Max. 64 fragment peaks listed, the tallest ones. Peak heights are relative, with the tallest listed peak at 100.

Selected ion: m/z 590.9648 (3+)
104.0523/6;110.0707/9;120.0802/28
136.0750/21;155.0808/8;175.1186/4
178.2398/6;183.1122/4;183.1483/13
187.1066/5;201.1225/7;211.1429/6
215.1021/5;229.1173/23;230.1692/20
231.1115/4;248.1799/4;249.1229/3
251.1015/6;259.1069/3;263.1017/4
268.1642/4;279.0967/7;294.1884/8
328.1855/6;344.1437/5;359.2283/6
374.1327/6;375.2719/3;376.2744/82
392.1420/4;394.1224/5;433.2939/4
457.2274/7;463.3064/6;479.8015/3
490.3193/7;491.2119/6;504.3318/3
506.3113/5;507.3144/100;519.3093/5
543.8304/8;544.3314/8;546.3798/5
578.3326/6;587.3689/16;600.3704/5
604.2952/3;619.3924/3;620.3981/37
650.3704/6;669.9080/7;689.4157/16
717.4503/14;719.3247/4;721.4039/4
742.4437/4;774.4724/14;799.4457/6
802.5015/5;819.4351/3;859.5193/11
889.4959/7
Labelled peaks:
376.2744  y(1) +K(+229.16)
507.3144  y(2) +M
620.3981  y(3) +L
717.4503  y(4) +P
359.2283  y(4)++
774.4724  y(5) +G
889.4959  y(6) +D
229.1173  b(2) +ID
328.1855  b(3) +V
457.2274  b(4) +E
604.2952  b(5) +F
719.3247  b(6) +D
201.1225  a(2)
155.0808  internal-GP
183.1483  internal-PL-CO
187.1066  internal-DV-CO
211.1429  internal-PL
215.1021  internal-DV
251.1015  internal-DY-CO
263.1017  internal-FD
268.1642  internal-GPL
279.0967  internal-DY
344.1437  internal-DVE
374.1327  internal-EFD-H2O
392.1420  internal-EFD
394.1224  internal-DYD
491.2119  internal-DVEF
104.0523  immonium M
120.0802  immonium F
136.0750  immonium Y
230.1692  tag ion
ID: IDVEFDYDGPLMK(+229.16), probability 0.99
Molecular formula: C78[13C]4H124N15[15N]O25S
Calculated monoisotopic mass: 1769.8749 Da
Mass error: -1.3 ppm
Explained intensity: 71%
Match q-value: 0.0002
Protein match: 4-aminobutyrate aminotransferase, mitochondrial (ABAT, A0ABI7WPM3)
Residues: 35-47
Protein's organism: Felis catus
Stretches of unproven order: I1-D2

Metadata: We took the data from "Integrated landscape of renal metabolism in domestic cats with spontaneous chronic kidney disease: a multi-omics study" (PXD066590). The sample was obtained from Felis catus. Sample details: material: kidney cortex. The proteins had been digested by trypsin. MS instrument: Orbitrap Fusion Lumos.